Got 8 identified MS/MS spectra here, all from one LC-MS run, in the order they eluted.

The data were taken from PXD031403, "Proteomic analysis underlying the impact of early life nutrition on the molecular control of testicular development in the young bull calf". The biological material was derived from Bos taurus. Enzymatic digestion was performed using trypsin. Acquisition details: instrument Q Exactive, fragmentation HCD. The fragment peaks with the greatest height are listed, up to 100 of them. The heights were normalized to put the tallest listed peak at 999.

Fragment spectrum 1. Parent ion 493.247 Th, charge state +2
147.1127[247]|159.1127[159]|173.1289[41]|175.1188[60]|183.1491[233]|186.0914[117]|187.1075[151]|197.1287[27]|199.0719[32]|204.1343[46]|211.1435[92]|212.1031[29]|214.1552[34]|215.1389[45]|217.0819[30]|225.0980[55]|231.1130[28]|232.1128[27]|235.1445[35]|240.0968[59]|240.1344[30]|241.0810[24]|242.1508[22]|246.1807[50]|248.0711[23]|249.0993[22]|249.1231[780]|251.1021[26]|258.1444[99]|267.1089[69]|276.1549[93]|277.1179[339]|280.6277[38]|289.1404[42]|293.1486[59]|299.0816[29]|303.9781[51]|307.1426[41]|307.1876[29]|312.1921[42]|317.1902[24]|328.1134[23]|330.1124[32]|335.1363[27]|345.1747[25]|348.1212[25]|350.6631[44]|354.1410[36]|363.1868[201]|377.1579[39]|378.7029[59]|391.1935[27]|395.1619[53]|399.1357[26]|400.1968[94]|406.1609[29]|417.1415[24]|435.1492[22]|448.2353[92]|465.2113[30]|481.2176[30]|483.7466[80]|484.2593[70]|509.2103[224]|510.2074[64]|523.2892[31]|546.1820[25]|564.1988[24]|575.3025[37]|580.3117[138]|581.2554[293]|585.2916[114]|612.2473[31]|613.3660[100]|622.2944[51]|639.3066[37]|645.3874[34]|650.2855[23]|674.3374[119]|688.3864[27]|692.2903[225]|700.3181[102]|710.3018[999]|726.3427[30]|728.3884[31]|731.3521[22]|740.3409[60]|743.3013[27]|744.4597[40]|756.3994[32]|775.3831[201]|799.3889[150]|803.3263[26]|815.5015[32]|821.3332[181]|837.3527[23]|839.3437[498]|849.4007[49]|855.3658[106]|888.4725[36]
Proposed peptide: SVVDHMAAR (prob. 0.90)
Elemental formula: C40H68N14O13S
Interpreted peaks: 159.1127 a2, 175.1188 y1, 187.1075 b2, 293.1486 y5++, 317.1902 y3, 350.6631 y6++, 391.1935 y7-H2O++, 400.1968 y7++, 448.2353 y4, 585.2916 y5, 700.3181 y6, 740.3409 b7, 799.3889 y7

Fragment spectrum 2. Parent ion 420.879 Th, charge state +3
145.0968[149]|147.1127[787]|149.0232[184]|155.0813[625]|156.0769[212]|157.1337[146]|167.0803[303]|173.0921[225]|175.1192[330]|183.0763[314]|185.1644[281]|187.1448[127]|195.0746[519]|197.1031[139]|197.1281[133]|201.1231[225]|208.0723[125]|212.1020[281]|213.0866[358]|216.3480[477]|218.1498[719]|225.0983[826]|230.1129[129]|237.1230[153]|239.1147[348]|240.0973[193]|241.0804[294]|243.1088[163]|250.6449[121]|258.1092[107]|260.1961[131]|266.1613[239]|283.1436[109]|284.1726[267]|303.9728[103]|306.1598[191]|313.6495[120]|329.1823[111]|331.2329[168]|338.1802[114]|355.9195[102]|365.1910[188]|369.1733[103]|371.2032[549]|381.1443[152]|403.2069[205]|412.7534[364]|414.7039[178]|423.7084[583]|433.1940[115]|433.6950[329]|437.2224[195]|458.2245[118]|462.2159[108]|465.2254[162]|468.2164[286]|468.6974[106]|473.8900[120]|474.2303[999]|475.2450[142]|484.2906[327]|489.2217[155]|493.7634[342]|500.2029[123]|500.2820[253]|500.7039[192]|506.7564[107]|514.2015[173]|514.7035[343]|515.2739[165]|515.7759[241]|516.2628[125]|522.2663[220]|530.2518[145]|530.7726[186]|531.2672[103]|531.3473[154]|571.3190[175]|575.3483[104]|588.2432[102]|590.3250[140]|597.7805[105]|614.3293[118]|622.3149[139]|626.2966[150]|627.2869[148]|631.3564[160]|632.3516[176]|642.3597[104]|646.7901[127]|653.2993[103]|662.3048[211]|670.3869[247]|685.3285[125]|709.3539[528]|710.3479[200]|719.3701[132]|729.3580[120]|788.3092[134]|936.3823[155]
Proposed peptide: EALTHSFQEAK (prob. 0.99)
Elemental formula: C55H85N15O19
Interpreted peaks: 147.1127 y1, 173.0921 a2, 183.0763 b2-H2O, 201.1231 y2-NH3, 218.1498 y2, 329.1823 y3-H2O, 414.7039 y7-H2O++, 423.7084 y7++, 458.2245 y4-NH3, 465.2254 y8-H2O++, 474.2303 y8++, 475.2450 y4, 522.2663 y9-NH3++, 530.7726 y9++, 622.3149 y5, 709.3539 y6

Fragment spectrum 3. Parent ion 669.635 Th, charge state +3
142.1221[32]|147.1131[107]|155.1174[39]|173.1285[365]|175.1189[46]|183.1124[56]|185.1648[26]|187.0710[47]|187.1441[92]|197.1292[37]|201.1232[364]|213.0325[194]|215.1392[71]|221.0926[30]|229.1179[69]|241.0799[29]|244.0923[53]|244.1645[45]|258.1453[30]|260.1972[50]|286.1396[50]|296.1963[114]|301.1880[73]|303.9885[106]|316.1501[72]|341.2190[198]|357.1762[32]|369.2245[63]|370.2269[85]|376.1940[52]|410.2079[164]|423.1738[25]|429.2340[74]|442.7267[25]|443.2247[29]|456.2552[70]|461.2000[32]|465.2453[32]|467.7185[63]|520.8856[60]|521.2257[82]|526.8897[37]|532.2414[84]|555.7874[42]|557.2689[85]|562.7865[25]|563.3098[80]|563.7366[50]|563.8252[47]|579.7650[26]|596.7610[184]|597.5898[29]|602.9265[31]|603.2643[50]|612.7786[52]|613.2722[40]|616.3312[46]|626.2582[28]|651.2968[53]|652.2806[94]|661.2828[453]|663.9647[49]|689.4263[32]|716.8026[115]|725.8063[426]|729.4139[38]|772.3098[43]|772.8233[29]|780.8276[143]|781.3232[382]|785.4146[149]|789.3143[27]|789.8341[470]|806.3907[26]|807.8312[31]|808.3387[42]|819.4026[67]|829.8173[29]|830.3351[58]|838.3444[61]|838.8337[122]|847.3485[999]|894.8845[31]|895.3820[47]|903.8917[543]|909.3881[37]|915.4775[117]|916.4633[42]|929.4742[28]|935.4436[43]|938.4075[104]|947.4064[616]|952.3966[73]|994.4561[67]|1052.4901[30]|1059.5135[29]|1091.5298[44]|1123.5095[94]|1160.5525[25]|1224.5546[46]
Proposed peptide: LSLDQEEEEDASRESGGR (prob. 0.99)
Elemental formula: C78H127N25O37
Interpreted peaks: 173.1285 a2, 175.1189 y1, 183.1124 b2-H2O, 187.0710 int(DA), 201.1232 b2, 229.1179 int(LD), 244.0923 int(DQ), 296.1963 b3-H2O, 316.1501 int(SLD), 357.1762 int(LDQ), 376.1940 y4, 410.2079 y8++, 429.2340 b4, 467.7185 y9++, 532.2414 y10++, 596.7610 y11++, 602.9265 y16+++, 603.2643 y16+++ isotope, 652.2806 y12-H2O++, 661.2828 y12++, 663.9647 precursor-NH3+++, 716.8026 y13-H2O++, 725.8063 y13++, 780.8276 y14-H2O++, 781.3232 y14-NH3++, 789.8341 y14++, 819.4026 y8, 838.3444 y15-H2O++, 838.8337 y15-NH3++, 847.3485 y15++, 894.8845 y16-H2O++, 895.3820 y16-NH3++, 903.8917 y16++, 938.4075 y17-H2O++, 947.4064 y17++

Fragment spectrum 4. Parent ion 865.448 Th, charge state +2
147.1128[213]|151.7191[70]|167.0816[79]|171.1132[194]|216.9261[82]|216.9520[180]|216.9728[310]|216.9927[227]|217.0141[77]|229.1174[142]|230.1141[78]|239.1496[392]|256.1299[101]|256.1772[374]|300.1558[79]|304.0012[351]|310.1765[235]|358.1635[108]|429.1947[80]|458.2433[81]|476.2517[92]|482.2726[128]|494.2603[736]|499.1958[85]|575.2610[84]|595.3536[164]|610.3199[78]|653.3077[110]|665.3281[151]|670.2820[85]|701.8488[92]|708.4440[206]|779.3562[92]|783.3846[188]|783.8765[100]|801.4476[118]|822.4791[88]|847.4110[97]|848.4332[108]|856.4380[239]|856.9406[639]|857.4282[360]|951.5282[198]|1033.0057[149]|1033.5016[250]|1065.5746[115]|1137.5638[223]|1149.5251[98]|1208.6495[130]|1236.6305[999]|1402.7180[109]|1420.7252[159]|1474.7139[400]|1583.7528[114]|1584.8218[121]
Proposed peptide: VRPEIINENGNPSYK (prob. 0.99)
Elemental formula: C75H120N22O25
Interpreted peaks: 147.1128 y1, 239.1496 b2-NH3, 256.1772 b2, 310.1765 y2, 476.2517 y4-H2O, 482.2726 b4, 494.2603 y4, 595.3536 b5, 665.3281 y6, 701.8488 b13-H2O++, 708.4440 b6, 779.3562 y7, 783.3846 b14-H2O++, 783.8765 b14-NH3++, 822.4791 b7, 856.4380 precursor-H2O++, 856.9406 precursor-NH3++, 951.5282 b8, 1065.5746 b9, 1236.6305 b11, 1402.7180 b13-H2O, 1420.7252 b13, 1474.7139 y13, 1583.7528 b14

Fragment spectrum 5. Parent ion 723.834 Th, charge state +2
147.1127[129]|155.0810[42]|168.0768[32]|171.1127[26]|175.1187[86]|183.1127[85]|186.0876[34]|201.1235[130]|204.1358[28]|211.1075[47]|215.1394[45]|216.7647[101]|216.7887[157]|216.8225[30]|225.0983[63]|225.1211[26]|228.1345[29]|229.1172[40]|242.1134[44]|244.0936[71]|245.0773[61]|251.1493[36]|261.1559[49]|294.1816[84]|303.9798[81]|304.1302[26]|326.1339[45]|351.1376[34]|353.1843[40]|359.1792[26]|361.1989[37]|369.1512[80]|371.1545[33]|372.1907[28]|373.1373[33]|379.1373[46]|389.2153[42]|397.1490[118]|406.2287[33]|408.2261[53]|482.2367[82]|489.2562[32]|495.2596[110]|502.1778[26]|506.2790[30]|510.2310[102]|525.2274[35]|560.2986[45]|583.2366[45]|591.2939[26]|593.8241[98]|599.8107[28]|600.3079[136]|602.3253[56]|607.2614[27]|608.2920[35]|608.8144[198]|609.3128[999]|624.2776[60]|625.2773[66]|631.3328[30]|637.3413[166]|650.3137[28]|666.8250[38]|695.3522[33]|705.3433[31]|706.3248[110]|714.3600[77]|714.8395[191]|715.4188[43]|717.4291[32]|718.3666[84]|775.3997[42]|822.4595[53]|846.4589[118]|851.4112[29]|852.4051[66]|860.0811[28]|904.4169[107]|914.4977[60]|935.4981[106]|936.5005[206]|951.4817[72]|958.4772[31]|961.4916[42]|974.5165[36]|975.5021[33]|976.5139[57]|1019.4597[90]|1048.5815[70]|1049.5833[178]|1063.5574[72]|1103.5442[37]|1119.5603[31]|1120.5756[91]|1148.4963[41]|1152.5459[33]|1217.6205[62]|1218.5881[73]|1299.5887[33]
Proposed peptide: QGLEDGESAAQWR (prob. 0.90)
Elemental formula: C60H91N19O23
Interpreted peaks: 168.0768 b2-H2O, 175.1187 y1, 186.0876 b2, 361.1989 y2, 489.2562 y3, 510.2310 y9++, 525.2274 b5-H2O, 560.2986 y4, 583.2366 b6-NH3, 631.3328 y5, 714.8395 precursor-H2O++, 718.3666 y6, 904.4169 y8, 1019.4597 y9, 1148.4963 y10
Probable co-eluting peptide: EVDEQMLNVQNK, charge 2, m/z 723.85; its peaks: 147.1127 y1, 229.1172 b2, 261.1559 y2, 389.2153 y3, 602.3253 y5, 974.5165 y8, 1218.5881 y10

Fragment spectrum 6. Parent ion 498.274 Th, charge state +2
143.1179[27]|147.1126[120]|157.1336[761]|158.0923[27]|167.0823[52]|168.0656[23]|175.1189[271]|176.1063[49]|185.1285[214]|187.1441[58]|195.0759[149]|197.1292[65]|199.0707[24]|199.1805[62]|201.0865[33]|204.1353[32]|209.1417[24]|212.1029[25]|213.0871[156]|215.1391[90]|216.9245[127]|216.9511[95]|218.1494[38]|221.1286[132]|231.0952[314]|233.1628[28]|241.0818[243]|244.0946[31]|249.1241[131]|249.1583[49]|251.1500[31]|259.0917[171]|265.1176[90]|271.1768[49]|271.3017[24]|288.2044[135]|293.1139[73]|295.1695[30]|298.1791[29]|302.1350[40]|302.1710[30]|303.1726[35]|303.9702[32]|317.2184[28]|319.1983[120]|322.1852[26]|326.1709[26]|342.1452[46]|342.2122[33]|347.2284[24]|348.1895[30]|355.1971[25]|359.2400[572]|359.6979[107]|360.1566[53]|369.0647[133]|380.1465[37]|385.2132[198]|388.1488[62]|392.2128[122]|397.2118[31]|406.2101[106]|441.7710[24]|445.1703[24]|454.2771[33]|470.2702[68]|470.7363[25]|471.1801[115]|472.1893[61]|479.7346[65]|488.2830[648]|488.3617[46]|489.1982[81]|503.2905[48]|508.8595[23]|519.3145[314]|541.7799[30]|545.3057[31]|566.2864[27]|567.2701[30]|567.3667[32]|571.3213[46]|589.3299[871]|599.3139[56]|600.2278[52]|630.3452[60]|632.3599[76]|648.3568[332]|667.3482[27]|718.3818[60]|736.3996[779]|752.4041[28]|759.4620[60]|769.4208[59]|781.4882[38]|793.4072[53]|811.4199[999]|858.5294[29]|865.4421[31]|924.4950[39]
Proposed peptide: ALYESLTAK (prob. 0.99)
Elemental formula: C45H74N10O15
Interpreted peaks: 147.1126 y1, 157.1336 a2, 185.1285 b2, 218.1494 y2, 302.1710 y3-NH3, 319.1983 y3, 348.1895 b3, 380.1465 int(YES), 397.2118 y7-H2O++, 406.2101 y7++, 519.3145 y5, 630.3452 y6-H2O, 648.3568 y6, 793.4072 y7-H2O, 811.4199 y7, 924.4950 y8
Probable co-eluting peptide: EEFTEALR, charge 2, m/z 497.75; its peaks: 175.1189 y1, 259.0917 b2, 288.2044 y2, 359.2400 y3, 488.2830 y4, 589.3299 y5, 736.3996 y6, 865.4421 y7

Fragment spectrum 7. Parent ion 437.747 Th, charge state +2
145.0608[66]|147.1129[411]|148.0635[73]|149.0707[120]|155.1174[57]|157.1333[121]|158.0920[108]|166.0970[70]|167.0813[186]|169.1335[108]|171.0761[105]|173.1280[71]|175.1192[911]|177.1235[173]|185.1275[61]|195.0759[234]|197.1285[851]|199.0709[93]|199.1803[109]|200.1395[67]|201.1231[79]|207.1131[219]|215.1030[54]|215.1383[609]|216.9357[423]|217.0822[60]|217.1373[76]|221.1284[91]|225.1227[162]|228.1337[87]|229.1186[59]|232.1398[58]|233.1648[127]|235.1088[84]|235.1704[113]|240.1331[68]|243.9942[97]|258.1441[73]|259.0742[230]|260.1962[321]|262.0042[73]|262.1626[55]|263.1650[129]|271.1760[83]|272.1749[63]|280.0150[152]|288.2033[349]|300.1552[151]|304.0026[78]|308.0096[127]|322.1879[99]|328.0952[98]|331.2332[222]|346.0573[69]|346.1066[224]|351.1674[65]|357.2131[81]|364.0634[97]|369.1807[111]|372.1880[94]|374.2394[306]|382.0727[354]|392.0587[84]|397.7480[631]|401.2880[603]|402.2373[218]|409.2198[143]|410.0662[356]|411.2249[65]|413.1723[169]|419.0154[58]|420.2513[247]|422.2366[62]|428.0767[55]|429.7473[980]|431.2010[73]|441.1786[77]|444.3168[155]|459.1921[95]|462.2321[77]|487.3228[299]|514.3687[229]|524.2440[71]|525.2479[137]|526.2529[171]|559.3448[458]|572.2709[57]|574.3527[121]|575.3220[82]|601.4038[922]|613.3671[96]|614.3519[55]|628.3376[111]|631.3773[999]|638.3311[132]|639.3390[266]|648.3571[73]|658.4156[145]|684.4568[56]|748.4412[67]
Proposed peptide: ESVDLALK (prob. 0.90)
Elemental formula: C38H67N9O14
Interpreted peaks: 147.1129 y1, 199.0709 b2-H2O, 217.0822 b2, 260.1962 y2, 331.2332 y3, 413.1723 b4-H2O, 444.3168 y4, 526.2529 b5-H2O, 559.3448 y5, 658.4156 y6

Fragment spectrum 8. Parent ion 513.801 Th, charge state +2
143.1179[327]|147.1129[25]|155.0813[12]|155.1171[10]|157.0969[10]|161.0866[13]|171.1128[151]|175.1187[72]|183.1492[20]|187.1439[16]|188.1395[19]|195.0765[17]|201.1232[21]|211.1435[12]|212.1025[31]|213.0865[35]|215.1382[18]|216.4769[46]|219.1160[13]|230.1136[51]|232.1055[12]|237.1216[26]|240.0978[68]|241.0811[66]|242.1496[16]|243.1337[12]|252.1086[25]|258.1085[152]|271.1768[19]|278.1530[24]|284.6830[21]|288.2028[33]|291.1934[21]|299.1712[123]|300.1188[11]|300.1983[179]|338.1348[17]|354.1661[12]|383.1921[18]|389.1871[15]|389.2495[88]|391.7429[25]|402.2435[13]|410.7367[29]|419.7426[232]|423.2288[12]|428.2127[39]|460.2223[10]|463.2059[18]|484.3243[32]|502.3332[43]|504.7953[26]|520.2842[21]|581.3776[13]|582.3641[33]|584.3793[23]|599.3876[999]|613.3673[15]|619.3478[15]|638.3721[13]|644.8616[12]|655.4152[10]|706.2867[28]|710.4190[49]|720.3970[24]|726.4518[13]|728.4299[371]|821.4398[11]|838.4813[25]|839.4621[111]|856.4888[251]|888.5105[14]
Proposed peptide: GLQEPLTLR (prob. 0.99)
Elemental formula: C45H79N13O14
Interpreted peaks: 143.1179 a2, 171.1128 b2, 175.1187 y1, 183.1492 int(PL-CO), 187.1439 int(LT-CO), 211.1435 int(PL), 215.1382 int(LT), 230.1136 int(QE-CO), 240.0978 int(QE-H2O), 242.1496 int(LQ), 258.1085 int(QE), 271.1768 a3, 288.2028 y2, 291.1934 y5-H2O++, 299.1712 b3, 300.1983 y5++, 389.2495 y3, 419.7426 y7-H2O++, 428.2127 b4, 484.3243 y4-H2O, 502.3332 y4, 504.7953 precursor-H2O++, 581.3776 y5-H2O, 582.3641 y5-NH3, 599.3876 y5, 710.4190 y6-H2O, 728.4299 y6, 838.4813 y7-H2O, 839.4621 y7-NH3, 856.4888 y7
Probable co-eluting peptide: HGGPNQDLTVLEMK, charge 3, m/z 513.59; its peaks: 147.1129 y1, 252.1086 b3, 278.1530 y2, 463.2059 b5, 619.3478 y5, 706.2867 b7, 720.3970 y6